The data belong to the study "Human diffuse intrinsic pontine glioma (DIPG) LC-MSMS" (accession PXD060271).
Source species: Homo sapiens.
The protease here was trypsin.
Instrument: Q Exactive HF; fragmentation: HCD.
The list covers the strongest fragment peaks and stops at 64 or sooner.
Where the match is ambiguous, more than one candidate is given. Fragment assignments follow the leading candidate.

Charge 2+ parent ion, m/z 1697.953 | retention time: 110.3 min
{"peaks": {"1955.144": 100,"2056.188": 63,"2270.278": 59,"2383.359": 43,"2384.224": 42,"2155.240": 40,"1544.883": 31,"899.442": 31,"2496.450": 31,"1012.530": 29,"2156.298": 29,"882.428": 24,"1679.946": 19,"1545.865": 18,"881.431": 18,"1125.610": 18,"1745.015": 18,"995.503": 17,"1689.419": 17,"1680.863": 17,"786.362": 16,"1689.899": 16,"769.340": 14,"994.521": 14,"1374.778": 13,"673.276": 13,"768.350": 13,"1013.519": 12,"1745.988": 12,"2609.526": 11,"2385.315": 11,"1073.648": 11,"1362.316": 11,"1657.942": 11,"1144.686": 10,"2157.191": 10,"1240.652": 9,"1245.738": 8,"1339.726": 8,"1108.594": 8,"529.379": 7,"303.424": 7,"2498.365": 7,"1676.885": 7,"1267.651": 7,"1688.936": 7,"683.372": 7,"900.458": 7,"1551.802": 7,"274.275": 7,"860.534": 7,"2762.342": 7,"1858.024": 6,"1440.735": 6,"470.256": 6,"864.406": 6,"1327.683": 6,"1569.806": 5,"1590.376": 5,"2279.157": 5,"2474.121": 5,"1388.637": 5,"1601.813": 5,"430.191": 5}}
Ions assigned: 1955.144 y_19, 2056.188 y_20, 2270.278 y_22, 2383.359 y_23, 2155.240 y_21, 1544.883 y_15, 899.442 b_8, 2496.450 y_24, 1012.530 b_9, 882.428 b_8-NH3, 881.431 b_8-H2O, 1125.610 b_10, 1745.015 y_17, 995.503 b_9-NH3, 1689.419 precursor-NH3²⁺, 786.362 b_7, 769.340 b_7-NH3, 994.521 b_9-H2O, 1374.778 y_13, 673.276 b_6, 768.350 b_7-H2O, 2609.526 y_25, 1073.648 y_10, 1657.942 y_16, 1144.686 y_11, 1240.652 b_11, 1245.738 y_12, 1339.726 b_12, 1108.594 b_10-NH3, 529.379 y_4, 1688.936 precursor-H2O²⁺, 860.534 y_7, 1440.735 b_13, 430.191 b_4
Candidates, best first:
  SENVQDLLLLDVTPLSLGIETAGGVMTVLIKR [99%]
Mods: none; Theoretical neutral mass: 3393.8793 Da; Cleavages seen: 18 of 31; From protein: Heat shock cognate 71 kDa protein (HSPA8, P11142); Protein positions: 385-416; Protein's organism: Homo sapiens